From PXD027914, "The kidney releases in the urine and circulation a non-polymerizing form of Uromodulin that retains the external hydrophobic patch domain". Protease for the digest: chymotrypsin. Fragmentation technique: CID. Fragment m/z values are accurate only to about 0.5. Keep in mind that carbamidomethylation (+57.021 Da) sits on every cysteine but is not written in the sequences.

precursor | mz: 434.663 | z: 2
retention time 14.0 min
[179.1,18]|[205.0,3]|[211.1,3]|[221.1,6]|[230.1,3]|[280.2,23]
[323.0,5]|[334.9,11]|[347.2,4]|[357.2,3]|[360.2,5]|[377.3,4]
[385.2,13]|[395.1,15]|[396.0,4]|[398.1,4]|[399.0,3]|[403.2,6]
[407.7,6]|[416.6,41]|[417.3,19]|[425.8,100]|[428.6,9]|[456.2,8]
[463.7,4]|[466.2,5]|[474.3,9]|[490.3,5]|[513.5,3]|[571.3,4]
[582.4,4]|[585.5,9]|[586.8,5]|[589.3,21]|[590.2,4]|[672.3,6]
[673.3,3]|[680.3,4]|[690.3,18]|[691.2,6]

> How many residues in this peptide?
7 residues.

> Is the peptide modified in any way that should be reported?
No.

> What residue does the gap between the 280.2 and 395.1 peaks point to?
The spacing comes out at 114.9. That corresponds to aspartate (D), residue mass 115.0.

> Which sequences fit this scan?
#1 ELCADTC (0.99)

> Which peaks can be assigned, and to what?
425.8 -> parent-18^2, 280.2 -> y2, 589.3 -> b5, 690.3 -> b6, 179.1 -> y1, 395.1 -> y3, 385.2 -> b3-18, 474.3 -> b4, 456.2 -> b4-18, 403.2 -> b3, 672.3 -> b6-18, 691.2 -> b6+i, 466.2 -> y4, 571.3 -> b5-18, 590.2 -> b5+i, 396.0 -> y3+i, 673.3 -> b6-18+i

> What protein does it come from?
IgGFc-binding protein (FCGBP, Q9Y6R7), residues 1539 to 1545.

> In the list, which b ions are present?
b3, b4, b5 and b6.

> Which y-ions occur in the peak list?
y1, y2, y3 and y4.

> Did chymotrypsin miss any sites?
The missed-cleavage count is 1, with no cut after L2.